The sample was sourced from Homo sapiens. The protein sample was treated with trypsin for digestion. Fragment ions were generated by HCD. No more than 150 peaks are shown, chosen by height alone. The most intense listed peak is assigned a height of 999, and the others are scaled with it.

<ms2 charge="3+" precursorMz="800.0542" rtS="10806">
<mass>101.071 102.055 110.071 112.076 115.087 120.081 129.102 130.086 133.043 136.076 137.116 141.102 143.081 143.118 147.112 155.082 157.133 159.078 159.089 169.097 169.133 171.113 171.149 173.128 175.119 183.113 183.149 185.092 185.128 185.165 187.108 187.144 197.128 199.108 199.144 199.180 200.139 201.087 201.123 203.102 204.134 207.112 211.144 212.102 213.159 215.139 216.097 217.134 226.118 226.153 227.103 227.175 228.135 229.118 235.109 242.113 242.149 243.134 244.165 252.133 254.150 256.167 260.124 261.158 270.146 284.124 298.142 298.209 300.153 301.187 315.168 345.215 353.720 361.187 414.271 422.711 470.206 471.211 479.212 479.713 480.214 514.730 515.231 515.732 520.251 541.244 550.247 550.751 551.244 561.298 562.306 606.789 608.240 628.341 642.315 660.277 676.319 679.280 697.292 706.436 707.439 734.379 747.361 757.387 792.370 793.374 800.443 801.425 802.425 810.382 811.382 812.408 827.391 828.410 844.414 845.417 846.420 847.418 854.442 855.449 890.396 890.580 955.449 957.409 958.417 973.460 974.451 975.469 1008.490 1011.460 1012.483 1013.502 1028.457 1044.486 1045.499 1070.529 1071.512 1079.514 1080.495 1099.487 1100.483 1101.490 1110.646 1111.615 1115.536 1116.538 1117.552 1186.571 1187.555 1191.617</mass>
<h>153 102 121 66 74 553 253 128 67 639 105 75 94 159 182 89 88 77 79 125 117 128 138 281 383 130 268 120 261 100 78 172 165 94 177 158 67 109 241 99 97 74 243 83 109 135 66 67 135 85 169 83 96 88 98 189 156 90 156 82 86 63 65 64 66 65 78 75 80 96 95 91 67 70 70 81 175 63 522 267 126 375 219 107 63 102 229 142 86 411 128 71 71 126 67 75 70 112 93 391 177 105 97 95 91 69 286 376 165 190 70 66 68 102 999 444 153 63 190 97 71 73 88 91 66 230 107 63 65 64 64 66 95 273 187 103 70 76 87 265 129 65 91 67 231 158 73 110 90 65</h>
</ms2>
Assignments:
  175.119 y_1
  561.298 y_5
  676.319 y_6
  747.361 y_7
  844.414 y_8
  422.711 y_8^2+
  973.460 y_9
  1044.486 y_10
  1115.536 y_11
  1186.571 y_12
  227.103 b_2
  298.142 b_3
  697.292 b_7
  810.382 b_8
  957.409 b_9
  1028.457 b_10
  1099.487 b_11
  827.391 y_8-17
  955.449 y_9-18
  608.240 b_6-18
  679.280 b_7-18
  792.370 b_8-18
  102.055 a_1
  199.108 a_2
  270.146 a_3
  256.167 internal AAL
  284.124 internal PAD
  300.153 internal GLE
  133.043 immonium C(cam)
  562.306 y_5 iso1
  793.374 b_8-18 iso1
  811.382 b_8 iso1
  845.417 y_8 iso1
  846.420 y_8 iso2
  847.418 y_8 iso3
  958.417 b_9 iso1
  1045.499 y_10 iso1
  1100.483 b_11 iso1
  1101.490 b_11 iso2
  1116.538 y_11 iso1
Candidates:
  EPAPC(+57.02)AALM(+15.99)AALAAAEPADSGLER: fairly high, 95%
  PEAPC(+57.02)AALM(+15.99)AALAAAEPADSGLER: very low, 5%
Two adjacent residues could be the other way round.
Modifications: carbamidomethylation on C5 and oxidation on M9; Monoisotopic mass: 2397.1304 Da; Precursor mass error: +4.3 ppm; Share of listed intensity explained: 30%; Backbone bonds with an ion: 16 of 23; Protein: Protein HGH1 homolog (HGH1, Q9BTY7); Taxon: Homo sapiens